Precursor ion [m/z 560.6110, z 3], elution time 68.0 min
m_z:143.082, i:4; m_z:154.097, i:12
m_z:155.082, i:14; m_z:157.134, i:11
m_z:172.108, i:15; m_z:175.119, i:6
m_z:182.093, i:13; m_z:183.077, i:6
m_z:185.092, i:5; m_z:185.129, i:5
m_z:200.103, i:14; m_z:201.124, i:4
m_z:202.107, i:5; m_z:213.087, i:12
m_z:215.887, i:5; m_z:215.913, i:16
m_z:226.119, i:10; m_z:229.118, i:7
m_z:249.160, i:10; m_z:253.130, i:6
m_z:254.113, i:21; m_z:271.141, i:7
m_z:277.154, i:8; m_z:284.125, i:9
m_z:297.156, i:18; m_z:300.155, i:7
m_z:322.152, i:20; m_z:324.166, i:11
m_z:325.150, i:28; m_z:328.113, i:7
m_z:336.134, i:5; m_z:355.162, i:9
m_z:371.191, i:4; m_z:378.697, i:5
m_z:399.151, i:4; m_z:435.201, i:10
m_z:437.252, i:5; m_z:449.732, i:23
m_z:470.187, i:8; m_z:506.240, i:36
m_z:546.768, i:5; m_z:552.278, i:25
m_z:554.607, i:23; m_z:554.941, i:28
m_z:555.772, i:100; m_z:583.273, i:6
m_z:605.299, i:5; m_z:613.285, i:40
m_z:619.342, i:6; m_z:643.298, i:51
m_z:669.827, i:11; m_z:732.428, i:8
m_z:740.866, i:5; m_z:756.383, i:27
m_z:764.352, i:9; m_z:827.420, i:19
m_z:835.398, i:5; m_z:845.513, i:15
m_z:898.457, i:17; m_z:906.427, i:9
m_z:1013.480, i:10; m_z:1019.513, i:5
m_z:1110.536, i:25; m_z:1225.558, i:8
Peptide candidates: not identified
Measured neutral mass: 1678.811 Da

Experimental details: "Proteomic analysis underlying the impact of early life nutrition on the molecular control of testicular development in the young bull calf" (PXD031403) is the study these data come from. Origin (species): Bos taurus. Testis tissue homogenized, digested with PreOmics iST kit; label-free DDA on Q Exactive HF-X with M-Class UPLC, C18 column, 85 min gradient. Recorded for this sample: material: testes parenchyma. The protease used was trypsin. Fragmentation: HCD.